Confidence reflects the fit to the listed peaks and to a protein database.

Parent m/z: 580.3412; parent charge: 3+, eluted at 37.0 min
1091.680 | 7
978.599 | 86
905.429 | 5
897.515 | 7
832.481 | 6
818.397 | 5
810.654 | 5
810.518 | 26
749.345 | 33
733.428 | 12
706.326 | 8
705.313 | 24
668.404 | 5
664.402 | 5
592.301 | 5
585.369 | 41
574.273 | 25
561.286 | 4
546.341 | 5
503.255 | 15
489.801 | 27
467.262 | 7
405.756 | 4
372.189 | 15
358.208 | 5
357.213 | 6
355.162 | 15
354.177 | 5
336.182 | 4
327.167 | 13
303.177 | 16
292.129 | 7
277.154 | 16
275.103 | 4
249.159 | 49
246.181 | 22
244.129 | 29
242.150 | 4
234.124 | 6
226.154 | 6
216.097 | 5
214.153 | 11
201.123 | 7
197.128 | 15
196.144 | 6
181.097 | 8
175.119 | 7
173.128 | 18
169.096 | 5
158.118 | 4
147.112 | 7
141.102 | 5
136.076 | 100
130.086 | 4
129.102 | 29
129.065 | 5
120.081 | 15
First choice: IYQSGVIPAPKPIEVK
Conf.: probable, 90%
Monoisotopic mass: 1738.0029 Da; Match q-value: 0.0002; Measured neutral mass: 1738.002 Da; Residues the ladder does not order: I1-Y2, Q3-V6, P8-A9, P10-E14
Peaks accounted for:
- 129.102: y1-H2O+
- 130.086: y1-NH3+
- 136.076: Imm-Y
- 141.102: PA-CO internal
- 147.112: y1+
- 169.096: PA internal
- 216.097: QS internal
- 226.154: PK internal
- 244.129: SGV internal
- 246.181: y2+
- 249.159: a2+
- 277.154: b2+
- 292.129: YQ internal
- 357.213: y3-H2O+
- 372.189: QSGV internal
- 405.756: y7++
- 489.801: y9++
- 546.341: y10++
- 664.402: PKPIEV internal
- 978.599: y9+
- 1091.680: y10+

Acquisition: The sample under study is from Saccharomyces cerevisiae. The study tests whether N-terminal acetyltransferases NatA, NatB and NatC bind translating ribosomes that make specific sets of proteins, especially mitochondrial precursors for NatC. Protein A-tagged catalytic subunits (Ard1p, Nat3p, Mak3p) were immunoprecipitated by selective translating ribosome affinity purification, with an untagged strain as control. Co-purified proteins were identified by label-free LC-MS/MS in two independent experiments. Experimental condition: strain: BY4741; material: cells; genotype: ARD1-protein A tagged; treatment: bait Ard1p (NatA); extract: IgG affinity purification of translating ribosomes (sel-TRAP). Digestion was done with trypsin. Acquisition: HCD on Q Exactive.